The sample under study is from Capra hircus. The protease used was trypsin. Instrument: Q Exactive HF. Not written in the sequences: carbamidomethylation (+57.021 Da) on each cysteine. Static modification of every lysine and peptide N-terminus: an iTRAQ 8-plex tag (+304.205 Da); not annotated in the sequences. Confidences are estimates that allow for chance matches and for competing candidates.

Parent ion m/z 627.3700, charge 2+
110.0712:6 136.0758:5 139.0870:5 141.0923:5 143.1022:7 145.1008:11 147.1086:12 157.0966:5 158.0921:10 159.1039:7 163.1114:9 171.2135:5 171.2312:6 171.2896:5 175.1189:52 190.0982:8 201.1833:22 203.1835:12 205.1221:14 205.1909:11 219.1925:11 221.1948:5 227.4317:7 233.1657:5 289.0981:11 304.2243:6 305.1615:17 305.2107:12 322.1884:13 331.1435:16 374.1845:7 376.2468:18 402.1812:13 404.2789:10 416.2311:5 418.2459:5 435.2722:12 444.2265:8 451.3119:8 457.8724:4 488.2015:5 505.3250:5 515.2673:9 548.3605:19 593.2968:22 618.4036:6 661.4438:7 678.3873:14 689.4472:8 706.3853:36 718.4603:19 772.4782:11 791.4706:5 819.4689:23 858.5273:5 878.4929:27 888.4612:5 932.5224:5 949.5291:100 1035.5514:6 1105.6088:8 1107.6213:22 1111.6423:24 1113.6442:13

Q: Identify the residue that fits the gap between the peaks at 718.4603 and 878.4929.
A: Subtraction gives 160.0326, which matches the residue mass of cysteine (C) with carbamidomethylation (160.0306).

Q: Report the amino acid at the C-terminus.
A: That is arginine (R).

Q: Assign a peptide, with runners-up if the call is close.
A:
#1 ACGLIIFR (prob. 0.99)

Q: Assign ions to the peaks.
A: 158.0921 [y(1)-NH3], 175.1189 [y(1)], 305.1615 [y(2)-NH3], 305.2107 [intact tag], 322.1884 [y(2)], 331.1435 [internal CGL], 376.2468 [b(1)], 418.2459 [y(3)-NH3], 435.2722 [y(3)], 444.2265 [internal CGLI], 548.3605 [y(4)], 593.2968 [b(3)], 661.4438 [y(5)], 678.3873 [a(4)], 706.3853 [b(4)], 718.4603 [y(6)], 791.4706 [a(5)], 819.4689 [b(5)], 878.4929 [y(7)]

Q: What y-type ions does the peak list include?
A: y1, y2, y3, y4, y5, y6 and y7.

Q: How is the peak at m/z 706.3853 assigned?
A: Ion b(4) is the peak at m/z 706.3853: the first 4 residues (ACGL), charge 1+.

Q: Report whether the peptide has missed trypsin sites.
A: Zero.